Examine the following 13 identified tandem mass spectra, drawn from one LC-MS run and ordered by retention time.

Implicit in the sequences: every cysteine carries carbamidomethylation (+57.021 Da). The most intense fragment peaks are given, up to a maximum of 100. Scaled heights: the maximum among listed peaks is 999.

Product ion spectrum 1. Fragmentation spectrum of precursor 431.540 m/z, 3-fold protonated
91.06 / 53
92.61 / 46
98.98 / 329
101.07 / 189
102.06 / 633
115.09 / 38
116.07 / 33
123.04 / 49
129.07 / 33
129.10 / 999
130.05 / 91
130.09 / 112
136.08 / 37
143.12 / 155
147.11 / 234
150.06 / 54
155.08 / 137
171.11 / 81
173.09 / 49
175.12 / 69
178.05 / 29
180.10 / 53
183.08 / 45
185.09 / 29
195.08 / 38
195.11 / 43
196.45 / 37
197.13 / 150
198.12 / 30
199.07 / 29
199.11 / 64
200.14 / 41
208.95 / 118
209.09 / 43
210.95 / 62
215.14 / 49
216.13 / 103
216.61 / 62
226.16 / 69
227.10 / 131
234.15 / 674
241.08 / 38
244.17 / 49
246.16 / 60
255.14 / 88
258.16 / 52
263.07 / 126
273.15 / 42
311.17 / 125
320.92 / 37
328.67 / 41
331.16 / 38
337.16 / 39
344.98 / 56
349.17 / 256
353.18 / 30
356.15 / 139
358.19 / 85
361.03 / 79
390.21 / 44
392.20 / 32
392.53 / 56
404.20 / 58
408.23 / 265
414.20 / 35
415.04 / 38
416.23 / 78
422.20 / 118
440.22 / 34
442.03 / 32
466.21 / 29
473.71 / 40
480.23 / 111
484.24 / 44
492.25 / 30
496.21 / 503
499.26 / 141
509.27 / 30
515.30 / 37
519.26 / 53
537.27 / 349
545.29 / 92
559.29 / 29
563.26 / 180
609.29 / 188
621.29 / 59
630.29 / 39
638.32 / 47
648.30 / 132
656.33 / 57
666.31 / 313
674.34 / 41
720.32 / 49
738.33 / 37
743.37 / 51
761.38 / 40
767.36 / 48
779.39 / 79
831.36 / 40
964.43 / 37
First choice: EAKPEELM[Oxidation]DSK
Estimated probability: 99%
Peak labels: a1+ at 102.06, y1-H2O+ at 129.10, y1-NH3+ at 130.09, y1+ at 147.11, a2+ at 173.09, b2-H2O+ at 183.08, y2-H2O+ at 216.13, y2+ at 234.15, b3-H2O+ at 311.17, y3-H2O+ at 331.16, y3+ at 349.17, int PEE at 356.15, b4-H2O+ at 408.23, y8-H2O++ at 473.71, int KPEE at 484.24, y4+ at 496.21, b5-H2O+ at 537.27, y5-CH4SO+ at 545.29, y5+ at 609.29, b6-H2O+ at 666.31, y6-CH4SO+ at 674.34, y6-H2O+ at 720.32, y6+ at 738.33, b7-H2O+ at 779.39, y8+ at 964.43

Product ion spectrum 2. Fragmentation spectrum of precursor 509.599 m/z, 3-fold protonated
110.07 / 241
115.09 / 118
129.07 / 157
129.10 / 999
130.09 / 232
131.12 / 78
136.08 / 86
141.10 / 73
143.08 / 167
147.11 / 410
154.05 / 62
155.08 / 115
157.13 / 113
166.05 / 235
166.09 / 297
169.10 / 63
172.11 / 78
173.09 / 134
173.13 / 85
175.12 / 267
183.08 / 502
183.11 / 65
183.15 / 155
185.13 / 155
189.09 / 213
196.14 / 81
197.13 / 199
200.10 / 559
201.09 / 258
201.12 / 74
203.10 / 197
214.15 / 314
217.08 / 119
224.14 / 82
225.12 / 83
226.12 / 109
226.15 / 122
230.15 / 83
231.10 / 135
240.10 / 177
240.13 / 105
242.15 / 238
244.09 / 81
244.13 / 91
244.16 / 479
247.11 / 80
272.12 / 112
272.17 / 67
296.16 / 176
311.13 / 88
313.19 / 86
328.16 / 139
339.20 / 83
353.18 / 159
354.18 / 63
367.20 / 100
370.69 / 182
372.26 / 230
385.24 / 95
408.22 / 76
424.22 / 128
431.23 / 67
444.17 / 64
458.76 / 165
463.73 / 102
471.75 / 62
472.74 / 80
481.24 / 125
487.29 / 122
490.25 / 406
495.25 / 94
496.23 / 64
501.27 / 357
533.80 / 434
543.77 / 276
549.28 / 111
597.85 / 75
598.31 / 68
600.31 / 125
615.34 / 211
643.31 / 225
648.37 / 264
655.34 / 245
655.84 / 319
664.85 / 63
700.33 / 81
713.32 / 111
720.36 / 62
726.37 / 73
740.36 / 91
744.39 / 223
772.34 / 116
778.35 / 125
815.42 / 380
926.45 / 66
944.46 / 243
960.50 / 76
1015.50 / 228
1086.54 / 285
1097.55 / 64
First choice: AQQLAAEAEQDKPK
Estimated probability: 99%
Peak labels: y1-H2O+ at 129.10, y1-NH3+ at 130.09, y1+ at 147.11, a2+ at 172.11, b2-NH3+ at 183.08, b2+ at 200.10, y2-H2O+ at 226.15, y2+ at 244.16, int AAE at 272.12, b3-NH3+ at 311.13, int QLA at 313.19, b3+ at 328.16, y3+ at 372.26, y7++ at 408.22, b4-NH3+ at 424.22, int AEQD at 444.17, y8-H2O++ at 463.73, y8++ at 472.74, y4+ at 487.29, b5-NH3+ at 495.25, y10++ at 543.77, y11++ at 600.31, y5+ at 615.34, y12-H2O++ at 655.34, y12-NH3++ at 655.84, y6-H2O+ at 726.37, y6+ at 744.39, y7+ at 815.42, y8-H2O+ at 926.45, y8+ at 944.46, y9+ at 1015.50, y10+ at 1086.54

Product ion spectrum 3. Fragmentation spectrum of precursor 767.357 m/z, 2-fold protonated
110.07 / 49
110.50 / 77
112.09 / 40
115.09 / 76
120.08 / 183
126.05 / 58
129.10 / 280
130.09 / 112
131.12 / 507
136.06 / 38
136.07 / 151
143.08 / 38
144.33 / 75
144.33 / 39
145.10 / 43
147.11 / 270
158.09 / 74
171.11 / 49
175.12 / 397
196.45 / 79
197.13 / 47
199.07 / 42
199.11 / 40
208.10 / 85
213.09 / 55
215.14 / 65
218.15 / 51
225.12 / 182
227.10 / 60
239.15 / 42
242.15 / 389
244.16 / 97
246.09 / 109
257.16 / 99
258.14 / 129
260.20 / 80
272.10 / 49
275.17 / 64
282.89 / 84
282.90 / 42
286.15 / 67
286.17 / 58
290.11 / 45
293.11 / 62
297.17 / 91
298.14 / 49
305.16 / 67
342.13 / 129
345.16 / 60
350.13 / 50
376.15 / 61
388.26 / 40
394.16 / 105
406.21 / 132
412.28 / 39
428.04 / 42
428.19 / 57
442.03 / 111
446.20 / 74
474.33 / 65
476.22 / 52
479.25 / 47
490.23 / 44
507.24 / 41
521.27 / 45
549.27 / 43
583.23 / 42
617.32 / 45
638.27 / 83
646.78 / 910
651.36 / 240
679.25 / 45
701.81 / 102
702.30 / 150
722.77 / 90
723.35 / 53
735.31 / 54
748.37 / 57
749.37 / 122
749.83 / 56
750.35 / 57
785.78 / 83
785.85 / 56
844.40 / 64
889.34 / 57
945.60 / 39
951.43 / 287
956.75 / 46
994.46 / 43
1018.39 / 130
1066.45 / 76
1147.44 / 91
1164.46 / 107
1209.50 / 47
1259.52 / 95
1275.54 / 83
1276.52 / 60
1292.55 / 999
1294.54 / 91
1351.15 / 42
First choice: LQPEDMREMEQK
Estimated probability: 90%
Peak labels: R-NH3 immonium at 112.09, y1-H2O+ at 129.10, y1-NH3+ at 130.09, y1+ at 147.11, b2-NH3+ at 225.12, b2+ at 242.15, y2-H2O+ at 257.16, y2-NH3+ at 258.14, y2+ at 275.17, int PED at 342.13, y7++ at 476.22, y10-NH3++ at 638.27, y10++ at 646.78, y11-H2O++ at 701.81, y11-NH3++ at 702.30, y7+ at 951.43, y8+ at 1066.45, b10+ at 1259.52, y10+ at 1292.55

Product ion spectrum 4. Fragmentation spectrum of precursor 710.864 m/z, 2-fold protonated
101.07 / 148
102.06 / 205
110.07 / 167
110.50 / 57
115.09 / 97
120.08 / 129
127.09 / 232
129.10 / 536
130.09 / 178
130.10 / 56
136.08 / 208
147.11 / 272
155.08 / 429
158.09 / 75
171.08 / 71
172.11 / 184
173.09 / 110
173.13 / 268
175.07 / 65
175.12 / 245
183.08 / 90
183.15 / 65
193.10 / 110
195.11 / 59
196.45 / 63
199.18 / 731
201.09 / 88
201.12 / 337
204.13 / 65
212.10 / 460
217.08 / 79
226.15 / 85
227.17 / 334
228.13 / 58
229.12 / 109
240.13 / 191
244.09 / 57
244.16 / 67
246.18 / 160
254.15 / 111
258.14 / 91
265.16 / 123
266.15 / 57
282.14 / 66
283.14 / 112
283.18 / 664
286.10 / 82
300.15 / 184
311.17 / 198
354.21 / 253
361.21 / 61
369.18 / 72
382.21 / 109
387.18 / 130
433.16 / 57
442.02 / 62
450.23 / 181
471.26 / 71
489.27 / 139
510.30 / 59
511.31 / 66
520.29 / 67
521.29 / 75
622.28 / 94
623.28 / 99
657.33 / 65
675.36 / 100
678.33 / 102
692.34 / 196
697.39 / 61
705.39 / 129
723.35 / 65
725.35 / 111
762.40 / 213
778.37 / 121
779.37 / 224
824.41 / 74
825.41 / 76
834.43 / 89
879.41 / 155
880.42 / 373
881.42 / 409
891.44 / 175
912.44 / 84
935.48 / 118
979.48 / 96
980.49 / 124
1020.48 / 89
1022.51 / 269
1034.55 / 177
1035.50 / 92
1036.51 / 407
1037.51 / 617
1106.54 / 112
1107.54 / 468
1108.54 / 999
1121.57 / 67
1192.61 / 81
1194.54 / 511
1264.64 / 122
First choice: LLSSEESSVQDVK
Estimated probability: 99%
Peak labels: Q immonium at 101.07, E immonium at 102.06, y1-H2O+ at 129.10, y1-NH3+ at 130.09, y1+ at 147.11, a2+ at 199.18, b2+ at 227.17, y2+ at 246.18, y3+ at 361.21, int SSEE at 433.16, y4-H2O+ at 471.26, y4+ at 489.27, y6+ at 675.36, y7+ at 762.40, y8+ at 891.44, y9+ at 1020.48, y11+ at 1194.54

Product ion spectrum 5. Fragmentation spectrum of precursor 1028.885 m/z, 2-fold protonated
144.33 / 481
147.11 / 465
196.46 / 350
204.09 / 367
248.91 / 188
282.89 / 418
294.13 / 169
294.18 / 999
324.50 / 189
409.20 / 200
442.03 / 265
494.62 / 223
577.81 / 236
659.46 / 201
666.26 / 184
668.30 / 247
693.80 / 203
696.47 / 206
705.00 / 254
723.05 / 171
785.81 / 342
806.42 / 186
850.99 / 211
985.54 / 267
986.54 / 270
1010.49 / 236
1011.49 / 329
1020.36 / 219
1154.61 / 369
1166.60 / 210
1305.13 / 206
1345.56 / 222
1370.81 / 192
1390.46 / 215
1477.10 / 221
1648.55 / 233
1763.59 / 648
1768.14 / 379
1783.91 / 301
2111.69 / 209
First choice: [Gln->pyro-Glu]-QNDCGDNSDERDCVDFK
Estimated probability: 90%
Peak labels: y1+ at 147.11, y2+ at 294.18, y3+ at 409.20, y5+ at 668.30, precursor-NH3++ at 1020.36, b14+ at 1648.55, b15+ at 1763.59

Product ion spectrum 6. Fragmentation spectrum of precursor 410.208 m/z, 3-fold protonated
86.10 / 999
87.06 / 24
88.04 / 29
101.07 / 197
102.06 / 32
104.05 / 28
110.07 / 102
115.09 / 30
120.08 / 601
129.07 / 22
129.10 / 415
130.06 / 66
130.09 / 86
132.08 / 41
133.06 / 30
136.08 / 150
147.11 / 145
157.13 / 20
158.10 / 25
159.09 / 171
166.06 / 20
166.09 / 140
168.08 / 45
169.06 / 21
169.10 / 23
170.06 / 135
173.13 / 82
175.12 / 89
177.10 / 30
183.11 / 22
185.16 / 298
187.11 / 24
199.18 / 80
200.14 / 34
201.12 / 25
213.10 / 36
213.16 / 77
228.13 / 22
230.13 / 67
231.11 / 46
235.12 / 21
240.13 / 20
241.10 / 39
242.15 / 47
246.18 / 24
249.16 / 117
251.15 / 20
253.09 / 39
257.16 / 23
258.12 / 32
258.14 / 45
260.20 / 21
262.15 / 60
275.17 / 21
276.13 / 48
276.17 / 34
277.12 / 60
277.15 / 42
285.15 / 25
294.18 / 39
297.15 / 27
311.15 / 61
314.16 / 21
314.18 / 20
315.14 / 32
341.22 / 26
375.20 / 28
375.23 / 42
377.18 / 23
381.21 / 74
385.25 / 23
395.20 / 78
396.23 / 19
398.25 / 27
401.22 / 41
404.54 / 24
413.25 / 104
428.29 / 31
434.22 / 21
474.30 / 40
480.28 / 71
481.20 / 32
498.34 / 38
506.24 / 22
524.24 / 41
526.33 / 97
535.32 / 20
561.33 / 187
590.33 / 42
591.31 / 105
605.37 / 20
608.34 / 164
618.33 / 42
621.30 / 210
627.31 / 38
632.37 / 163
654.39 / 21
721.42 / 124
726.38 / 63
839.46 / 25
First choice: QGFFKPEYGR
Estimated probability: 99%
Peak labels: a1+ at 101.07, E immonium at 102.06, F immonium at 120.08, Y immonium at 136.08, b2-H2O+ at 168.08, b2-NH3+ at 169.06, y1+ at 175.12, y5++ at 311.15, b3-H2O+ at 315.14, y6++ at 375.20, y3+ at 395.20, y4-H2O+ at 506.24, y4+ at 524.24, y5+ at 621.30

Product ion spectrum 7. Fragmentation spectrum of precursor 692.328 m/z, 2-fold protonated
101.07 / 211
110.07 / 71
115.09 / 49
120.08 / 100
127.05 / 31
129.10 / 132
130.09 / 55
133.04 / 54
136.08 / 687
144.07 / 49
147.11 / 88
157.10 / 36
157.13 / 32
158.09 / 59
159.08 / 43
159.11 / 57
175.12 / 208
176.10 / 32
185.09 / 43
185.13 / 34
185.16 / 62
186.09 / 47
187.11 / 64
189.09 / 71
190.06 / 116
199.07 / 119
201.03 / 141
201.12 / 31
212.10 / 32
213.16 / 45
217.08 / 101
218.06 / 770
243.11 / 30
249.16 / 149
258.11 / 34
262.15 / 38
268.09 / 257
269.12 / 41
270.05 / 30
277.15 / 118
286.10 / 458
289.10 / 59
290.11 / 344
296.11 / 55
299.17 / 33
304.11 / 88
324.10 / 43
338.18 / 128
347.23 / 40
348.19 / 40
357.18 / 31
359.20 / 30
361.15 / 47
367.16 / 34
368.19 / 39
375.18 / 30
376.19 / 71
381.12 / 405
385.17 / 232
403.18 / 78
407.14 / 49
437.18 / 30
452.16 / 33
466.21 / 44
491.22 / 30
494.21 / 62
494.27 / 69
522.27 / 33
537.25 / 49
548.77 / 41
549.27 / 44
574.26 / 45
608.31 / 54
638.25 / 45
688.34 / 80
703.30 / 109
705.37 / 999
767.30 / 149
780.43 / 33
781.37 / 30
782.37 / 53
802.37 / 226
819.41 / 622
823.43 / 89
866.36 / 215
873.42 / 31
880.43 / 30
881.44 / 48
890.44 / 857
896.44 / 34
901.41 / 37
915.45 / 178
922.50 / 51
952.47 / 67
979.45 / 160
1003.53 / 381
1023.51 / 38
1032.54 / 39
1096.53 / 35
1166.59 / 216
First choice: GCYLANPNGVYR
Estimated probability: 99%
Peak labels: C(cam) immonium at 133.04, Y immonium at 136.08, int LA-CO at 157.13, y1-NH3+ at 158.09, y1+ at 175.12, int LA at 185.13, int AN at 186.09, a2+ at 190.06, int NP at 212.10, b2+ at 218.06, int YL-CO at 249.16, int PNG at 269.12, int YL at 277.15, int CY-CO at 296.11, int LAN at 299.17, int CY at 324.10, y2+ at 338.18, int YLA at 348.19, int PNGV at 368.19, b3+ at 381.12, int CYL at 437.18, a4+ at 466.21, b4+ at 494.21, y4+ at 494.27, y5+ at 608.31, y6-NH3+ at 688.34, y6+ at 705.37, y7+ at 819.41, y8-NH3+ at 873.42, y8+ at 890.44, y9+ at 1003.53, y10+ at 1166.59
Likely co-fragmented peptide: GVTTAAVCVYPSR, charge 2, m/z 690.85; its peaks: b2+ at 157.10, y2+ at 262.15, y3+ at 359.20, y4+ at 522.27, y6+ at 781.37, y7+ at 880.43

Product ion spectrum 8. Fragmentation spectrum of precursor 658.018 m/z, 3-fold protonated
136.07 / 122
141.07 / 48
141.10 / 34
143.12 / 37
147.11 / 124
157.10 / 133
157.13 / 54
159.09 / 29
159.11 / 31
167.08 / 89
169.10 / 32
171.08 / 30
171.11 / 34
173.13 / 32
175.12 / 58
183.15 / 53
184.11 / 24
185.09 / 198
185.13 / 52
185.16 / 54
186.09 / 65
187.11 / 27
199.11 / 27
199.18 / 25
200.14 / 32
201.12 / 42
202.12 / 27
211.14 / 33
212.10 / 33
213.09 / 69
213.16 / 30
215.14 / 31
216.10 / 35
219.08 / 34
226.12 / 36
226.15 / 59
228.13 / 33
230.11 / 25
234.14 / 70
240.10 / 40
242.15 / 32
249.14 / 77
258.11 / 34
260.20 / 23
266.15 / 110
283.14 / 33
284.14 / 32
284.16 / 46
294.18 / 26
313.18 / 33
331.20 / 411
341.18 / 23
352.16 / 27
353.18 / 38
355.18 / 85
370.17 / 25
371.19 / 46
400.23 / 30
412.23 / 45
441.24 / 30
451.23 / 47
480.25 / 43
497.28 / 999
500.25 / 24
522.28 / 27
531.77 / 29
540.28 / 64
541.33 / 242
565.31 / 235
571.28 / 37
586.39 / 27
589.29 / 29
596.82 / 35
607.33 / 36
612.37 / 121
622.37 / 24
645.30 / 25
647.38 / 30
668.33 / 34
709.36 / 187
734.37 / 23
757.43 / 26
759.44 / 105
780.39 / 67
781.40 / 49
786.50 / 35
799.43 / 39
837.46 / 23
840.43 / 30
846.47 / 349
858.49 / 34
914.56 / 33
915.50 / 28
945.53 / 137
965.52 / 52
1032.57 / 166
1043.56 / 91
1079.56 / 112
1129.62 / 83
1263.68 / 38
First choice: KPWPITGGQNLAPDPPQR
Estimated probability: 98%
Peak labels: W immonium at 159.09, y1+ at 175.12, int TGG at 216.10, b2+ at 226.15, y4++ at 249.14, y6++ at 355.18, y3+ at 400.23, b3+ at 412.23, y4-NH3+ at 480.25, y4+ at 497.28, b10-NH3++ at 531.77, b10++ at 540.28, b11++ at 596.82, b5+ at 622.37, y6+ at 709.36, y7+ at 780.39, b8+ at 837.46, b9+ at 965.52, b10+ at 1079.56, b12+ at 1263.68

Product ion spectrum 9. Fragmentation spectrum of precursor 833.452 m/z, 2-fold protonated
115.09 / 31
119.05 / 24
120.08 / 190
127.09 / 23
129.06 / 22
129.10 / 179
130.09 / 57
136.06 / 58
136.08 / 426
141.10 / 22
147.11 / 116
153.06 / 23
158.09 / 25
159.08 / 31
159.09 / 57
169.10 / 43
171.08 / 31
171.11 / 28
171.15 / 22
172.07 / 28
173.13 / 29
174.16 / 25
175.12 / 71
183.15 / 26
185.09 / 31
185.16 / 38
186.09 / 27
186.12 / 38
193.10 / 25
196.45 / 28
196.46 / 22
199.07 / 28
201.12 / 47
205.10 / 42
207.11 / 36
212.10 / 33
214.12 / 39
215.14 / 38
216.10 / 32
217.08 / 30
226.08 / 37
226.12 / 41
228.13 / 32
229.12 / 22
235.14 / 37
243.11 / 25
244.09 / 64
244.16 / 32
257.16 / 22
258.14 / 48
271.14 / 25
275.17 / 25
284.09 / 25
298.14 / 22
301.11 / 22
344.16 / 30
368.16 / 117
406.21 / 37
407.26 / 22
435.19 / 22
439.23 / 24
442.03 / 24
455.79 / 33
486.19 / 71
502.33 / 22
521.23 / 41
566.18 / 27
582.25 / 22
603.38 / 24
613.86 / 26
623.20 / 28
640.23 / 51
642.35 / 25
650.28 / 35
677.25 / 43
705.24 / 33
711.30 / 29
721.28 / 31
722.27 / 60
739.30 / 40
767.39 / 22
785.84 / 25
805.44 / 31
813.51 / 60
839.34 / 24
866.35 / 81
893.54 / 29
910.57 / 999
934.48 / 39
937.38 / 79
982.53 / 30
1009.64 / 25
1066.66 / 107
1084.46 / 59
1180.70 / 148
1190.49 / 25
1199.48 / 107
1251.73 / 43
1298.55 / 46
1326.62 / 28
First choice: GNENANGVPPITLLTR
Estimated probability: 99%
Peak labels: y1-NH3+ at 158.09, b2+ at 172.07, y1+ at 175.12, int ANG at 243.11, int NGV at 271.14, b3-NH3+ at 284.09, b3+ at 301.11, int VPPI at 407.26, y8++ at 455.79, b5+ at 486.19, y4+ at 502.33, y5+ at 603.38, b7-NH3+ at 640.23, b8-NH3+ at 739.30, y7+ at 813.51, y8-NH3+ at 893.54, y8+ at 910.57, y9+ at 1009.64, y10+ at 1066.66, y11+ at 1180.70, y12+ at 1251.73

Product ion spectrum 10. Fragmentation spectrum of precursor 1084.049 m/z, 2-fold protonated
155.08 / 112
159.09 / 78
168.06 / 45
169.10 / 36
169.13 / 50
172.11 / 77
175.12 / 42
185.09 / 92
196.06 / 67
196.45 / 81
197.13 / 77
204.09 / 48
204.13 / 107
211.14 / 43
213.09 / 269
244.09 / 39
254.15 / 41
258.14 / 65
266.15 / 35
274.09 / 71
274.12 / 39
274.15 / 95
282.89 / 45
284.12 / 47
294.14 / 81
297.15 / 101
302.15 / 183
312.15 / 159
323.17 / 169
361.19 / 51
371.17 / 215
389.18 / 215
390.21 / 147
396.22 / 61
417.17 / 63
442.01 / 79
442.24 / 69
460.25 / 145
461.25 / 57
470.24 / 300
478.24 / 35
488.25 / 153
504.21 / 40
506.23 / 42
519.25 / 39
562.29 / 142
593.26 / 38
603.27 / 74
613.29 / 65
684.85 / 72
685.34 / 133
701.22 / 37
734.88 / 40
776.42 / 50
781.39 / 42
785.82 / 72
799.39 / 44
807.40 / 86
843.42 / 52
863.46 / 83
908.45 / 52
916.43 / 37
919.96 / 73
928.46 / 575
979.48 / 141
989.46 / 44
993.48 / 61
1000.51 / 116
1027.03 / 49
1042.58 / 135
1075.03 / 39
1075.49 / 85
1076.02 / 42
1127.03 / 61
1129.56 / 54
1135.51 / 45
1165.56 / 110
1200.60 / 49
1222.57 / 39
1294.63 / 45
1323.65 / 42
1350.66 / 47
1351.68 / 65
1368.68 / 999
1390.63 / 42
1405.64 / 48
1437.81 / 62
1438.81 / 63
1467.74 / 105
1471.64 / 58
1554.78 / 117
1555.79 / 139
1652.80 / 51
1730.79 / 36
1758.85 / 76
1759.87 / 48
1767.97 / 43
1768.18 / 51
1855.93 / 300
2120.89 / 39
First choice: DPVPGFSVPAAEHSTITAWGK
Estimated probability: 99%
Peak labels: int PG at 155.08, W immonium at 159.09, int PA at 169.10, int PV-CO at 169.13, a2+ at 185.09, int PV at 197.13, y2+ at 204.13, b2+ at 213.09, int VPG at 254.15, b3-H2O+ at 294.14, int PGF at 302.15, b3+ at 312.15, int PGFS at 389.18, y3+ at 390.21, y4+ at 461.25, int PGFSV at 488.25, int PAAEH at 506.23, y5+ at 562.29, int PAAEHS at 593.26, b6+ at 613.29, y13++ at 684.85, y7+ at 776.42, b8-H2O+ at 781.39, b8+ at 799.39, y8+ at 863.46, y18-NH3++ at 919.96, y18++ at 928.46, y9+ at 1000.51, precursor-H2O++ at 1075.03, y10+ at 1129.56, y11+ at 1200.60, y13-H2O+ at 1350.66, y13-H2O+ iso1 at 1351.68, y13+ at 1368.68, y14+ at 1467.74, y15+ at 1554.78, y15+ iso1 at 1555.79, y17+ at 1758.85, b18-H2O+ at 1759.87, y18+ at 1855.93

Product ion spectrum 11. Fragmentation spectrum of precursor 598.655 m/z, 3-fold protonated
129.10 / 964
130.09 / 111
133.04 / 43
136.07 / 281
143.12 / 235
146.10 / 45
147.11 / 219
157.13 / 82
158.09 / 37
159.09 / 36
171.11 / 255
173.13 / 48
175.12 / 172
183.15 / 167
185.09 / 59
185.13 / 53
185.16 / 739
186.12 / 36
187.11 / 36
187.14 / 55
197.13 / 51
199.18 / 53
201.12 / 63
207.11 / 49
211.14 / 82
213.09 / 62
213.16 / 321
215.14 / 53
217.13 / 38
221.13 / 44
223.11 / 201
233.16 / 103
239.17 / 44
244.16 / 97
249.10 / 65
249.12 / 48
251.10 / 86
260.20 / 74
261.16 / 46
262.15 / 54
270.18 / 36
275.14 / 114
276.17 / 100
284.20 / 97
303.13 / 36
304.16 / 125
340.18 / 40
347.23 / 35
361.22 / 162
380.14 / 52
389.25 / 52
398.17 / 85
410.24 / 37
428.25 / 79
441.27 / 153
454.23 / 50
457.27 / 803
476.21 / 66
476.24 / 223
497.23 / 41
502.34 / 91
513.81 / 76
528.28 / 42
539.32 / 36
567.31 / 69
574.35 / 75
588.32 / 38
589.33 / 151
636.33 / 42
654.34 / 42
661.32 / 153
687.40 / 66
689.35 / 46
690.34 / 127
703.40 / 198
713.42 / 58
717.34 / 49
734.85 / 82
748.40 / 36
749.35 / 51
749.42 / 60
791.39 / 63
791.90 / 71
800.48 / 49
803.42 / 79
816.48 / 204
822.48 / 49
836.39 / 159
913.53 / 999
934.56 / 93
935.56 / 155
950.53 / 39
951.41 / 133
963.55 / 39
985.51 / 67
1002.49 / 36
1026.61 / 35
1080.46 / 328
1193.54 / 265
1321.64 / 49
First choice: LVLFKIEDSCIDVSR
Estimated probability: 99%
Peak labels: C(cam) immonium at 133.04, y1-NH3+ at 158.09, y1+ at 175.12, a2+ at 185.16, b2+ at 213.16, y2+ at 262.15, y3+ at 361.22, int LFK at 389.25, y8++ at 476.21, y4+ at 476.24, int LFKI at 502.34, y5+ at 589.33, y11++ at 661.32, y12++ at 734.85, y6+ at 749.35, y13++ at 791.39, y13++ iso1 at 791.90, y7+ at 836.39, y8+ at 951.41, y9+ at 1080.46, y10+ at 1193.54, y11+ at 1321.64

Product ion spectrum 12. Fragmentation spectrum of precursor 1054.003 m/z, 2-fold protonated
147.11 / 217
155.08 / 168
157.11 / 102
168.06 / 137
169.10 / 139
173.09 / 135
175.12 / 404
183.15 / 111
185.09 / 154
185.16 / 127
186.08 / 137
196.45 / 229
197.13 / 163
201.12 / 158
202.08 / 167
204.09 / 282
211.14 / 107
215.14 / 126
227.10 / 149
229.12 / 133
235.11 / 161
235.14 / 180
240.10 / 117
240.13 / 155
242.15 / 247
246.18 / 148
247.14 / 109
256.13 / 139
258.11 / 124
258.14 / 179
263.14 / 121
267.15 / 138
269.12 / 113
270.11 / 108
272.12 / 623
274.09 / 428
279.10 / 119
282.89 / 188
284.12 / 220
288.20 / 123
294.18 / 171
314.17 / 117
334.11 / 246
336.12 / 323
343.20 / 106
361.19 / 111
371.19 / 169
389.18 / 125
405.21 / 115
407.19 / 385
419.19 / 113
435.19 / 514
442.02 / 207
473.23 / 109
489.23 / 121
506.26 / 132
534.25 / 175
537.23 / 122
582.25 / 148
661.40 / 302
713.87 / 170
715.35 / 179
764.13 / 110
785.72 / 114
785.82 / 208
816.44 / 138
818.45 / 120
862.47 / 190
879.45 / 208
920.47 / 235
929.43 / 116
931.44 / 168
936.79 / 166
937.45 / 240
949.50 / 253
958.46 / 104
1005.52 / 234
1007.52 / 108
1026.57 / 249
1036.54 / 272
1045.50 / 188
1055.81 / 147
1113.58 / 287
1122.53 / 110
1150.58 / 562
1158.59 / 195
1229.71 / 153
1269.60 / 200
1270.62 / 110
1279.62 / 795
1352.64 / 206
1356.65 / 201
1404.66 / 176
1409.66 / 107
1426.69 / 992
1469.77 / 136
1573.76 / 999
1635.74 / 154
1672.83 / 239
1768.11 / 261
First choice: VGDYVFFENSSSNPYLIR
Estimated probability: 90%
Peak labels: y1-H2O+ at 157.11, y1+ at 175.12, b3+ at 272.12, y2+ at 288.20, int GDY at 336.12, a4+ at 407.19, b4+ at 435.19, a5+ at 506.26, b5+ at 534.25, y5+ at 661.40, y7+ at 862.47, y8+ at 949.50, y9+ at 1036.54, precursor-NH3++ at 1045.50, y10+ at 1150.58, y11+ at 1279.62, y12-NH3+ at 1409.66, y12+ at 1426.69, y13+ at 1573.76, y14+ at 1672.83

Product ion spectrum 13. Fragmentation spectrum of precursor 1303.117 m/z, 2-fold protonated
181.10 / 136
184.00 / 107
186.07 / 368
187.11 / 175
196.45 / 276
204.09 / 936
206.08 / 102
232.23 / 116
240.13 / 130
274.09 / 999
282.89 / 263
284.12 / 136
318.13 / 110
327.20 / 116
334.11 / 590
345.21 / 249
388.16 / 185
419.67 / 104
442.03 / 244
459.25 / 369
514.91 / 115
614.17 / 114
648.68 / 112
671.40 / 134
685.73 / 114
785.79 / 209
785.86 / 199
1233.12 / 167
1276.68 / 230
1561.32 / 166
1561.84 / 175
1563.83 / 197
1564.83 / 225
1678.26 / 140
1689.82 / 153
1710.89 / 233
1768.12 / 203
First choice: NSWMNDFFSTVFANSSVIVNPTK
Estimated probability: 90%
Peak labels: y3-H2O+ at 327.20, y3+ at 345.21, b3+ at 388.16, y4+ at 459.25, y6+ at 671.40, y12+ at 1276.68, y15+ at 1563.83, y15+ iso1 at 1564.83, y16+ at 1710.89

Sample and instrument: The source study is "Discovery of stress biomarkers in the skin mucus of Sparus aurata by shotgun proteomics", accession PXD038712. organism=Sparus aurata. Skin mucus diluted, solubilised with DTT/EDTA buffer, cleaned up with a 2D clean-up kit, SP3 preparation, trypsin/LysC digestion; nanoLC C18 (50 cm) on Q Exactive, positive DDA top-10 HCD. Experimental condition: material: skin mucus; treatment: hypoxia. The proteins were cleaved with trypsin. Instrument for these spectra: Q Exactive.